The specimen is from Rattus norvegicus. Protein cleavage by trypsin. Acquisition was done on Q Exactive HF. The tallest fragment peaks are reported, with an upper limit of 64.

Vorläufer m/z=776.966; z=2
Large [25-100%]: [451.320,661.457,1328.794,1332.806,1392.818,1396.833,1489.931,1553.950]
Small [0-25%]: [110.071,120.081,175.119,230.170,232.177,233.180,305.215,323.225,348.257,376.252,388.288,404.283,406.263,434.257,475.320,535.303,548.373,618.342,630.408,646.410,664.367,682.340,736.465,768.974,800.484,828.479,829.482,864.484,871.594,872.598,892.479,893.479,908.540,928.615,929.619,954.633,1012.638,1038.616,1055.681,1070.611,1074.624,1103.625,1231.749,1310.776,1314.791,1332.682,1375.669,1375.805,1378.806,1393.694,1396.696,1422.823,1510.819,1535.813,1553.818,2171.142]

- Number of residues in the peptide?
  The peptide has 8 residues.

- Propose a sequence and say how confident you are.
  (+304.21)-ETM(+15.99)PLPLK(+304.21) - very strong, 98%

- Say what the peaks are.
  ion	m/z
y3	661.46
y1	451.32
b1	434.26
tag ion	305.22
b3-CH4SO	618.34
b2	535.30
b3	682.34
b5-CH4SO	828.48
y5	871.59
a5	864.48
y7-CH4SO	1055.68
b7-CH4SO	1038.62
b5	892.48
y6-CH4SO	954.63
a1	406.26

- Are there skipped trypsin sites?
  The peptide contains none.

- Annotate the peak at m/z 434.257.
  Identity of m/z 434.257: b1 - the first residue (E), charge 1+.

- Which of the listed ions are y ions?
  y1, y3 and y5.

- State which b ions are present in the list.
  b1, b2, b3 and b5.